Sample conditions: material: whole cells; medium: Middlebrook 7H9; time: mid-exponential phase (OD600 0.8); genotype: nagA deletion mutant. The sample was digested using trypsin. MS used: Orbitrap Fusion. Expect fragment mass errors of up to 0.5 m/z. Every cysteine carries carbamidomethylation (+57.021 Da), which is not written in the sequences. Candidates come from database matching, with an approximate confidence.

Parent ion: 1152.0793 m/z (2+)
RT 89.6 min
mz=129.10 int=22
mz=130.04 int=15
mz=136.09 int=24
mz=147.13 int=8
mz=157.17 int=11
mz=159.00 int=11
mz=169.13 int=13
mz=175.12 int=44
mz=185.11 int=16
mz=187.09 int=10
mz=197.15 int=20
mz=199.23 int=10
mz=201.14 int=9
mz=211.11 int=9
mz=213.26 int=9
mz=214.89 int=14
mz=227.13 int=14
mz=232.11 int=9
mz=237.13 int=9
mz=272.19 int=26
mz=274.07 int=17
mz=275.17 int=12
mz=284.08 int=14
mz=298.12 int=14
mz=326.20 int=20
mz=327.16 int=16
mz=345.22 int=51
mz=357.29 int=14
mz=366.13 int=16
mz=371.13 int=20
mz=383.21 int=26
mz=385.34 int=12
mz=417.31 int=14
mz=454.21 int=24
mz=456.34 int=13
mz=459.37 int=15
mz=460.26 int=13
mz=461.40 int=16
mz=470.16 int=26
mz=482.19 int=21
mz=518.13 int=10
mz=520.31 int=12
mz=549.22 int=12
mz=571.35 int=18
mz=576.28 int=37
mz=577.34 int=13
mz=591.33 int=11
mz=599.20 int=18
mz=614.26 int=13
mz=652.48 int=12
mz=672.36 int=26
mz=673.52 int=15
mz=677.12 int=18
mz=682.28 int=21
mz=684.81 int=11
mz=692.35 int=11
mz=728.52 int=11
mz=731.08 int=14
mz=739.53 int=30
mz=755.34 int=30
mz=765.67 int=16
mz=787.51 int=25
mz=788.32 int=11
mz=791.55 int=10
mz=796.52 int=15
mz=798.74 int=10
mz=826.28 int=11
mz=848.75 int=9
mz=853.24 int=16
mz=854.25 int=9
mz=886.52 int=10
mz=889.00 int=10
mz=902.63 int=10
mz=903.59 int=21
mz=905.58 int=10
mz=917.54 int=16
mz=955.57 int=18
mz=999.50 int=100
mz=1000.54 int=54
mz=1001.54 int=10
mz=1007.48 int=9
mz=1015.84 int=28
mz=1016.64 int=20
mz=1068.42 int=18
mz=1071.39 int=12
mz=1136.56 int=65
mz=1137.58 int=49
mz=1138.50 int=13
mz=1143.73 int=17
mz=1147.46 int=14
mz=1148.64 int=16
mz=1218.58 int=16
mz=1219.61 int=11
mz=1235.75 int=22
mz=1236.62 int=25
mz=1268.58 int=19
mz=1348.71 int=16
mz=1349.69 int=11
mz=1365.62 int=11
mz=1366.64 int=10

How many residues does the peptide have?
Its length is 22 residues.

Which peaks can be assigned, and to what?
| m/z | ion |
|---|---|
| 175.12 | y1 +R |
| 345.22 | y3 +AV |
| 460.26 | y4 +D |
| 672.36 | y6 +LV |
| 787.51 | y7 +D |
| 999.50 | y9 +PD |
| 1136.56 | y10 +H |
| 1235.75 | y11 +V |
| 1348.71 | y12 +L |
| 739.53 | y13^2 +E |
| 917.54 | y17^2 |
| 274.07 | b3 +SGE |
| 371.13 | b4 +P |
| 470.16 | b5 +V |
| 599.20 | b6 +E |
| 755.34 | b8 +GV |
| 826.28 | b9 +A |
| 955.57 | b10 +E |
| 1068.42 | b11 +L |
| 1218.58 | y11-NH3 |
| 571.35 | a6 |
| 673.52 | y6 13C |
| 788.32 | y7 13C |
| 1000.54 | y9 13C |
| 1137.58 | y10 13C |
| 1219.61 | y11-NH3 13C |
| 1349.69 | y12 13C |

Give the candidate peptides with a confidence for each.
SGEPVEGVAELVHPDDLVDAVR, firm

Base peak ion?
It is y9 at m/z 999.50: the last 9 residues (PDDLVDAVR), charge 1+.

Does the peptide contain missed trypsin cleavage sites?
No missed cleavages.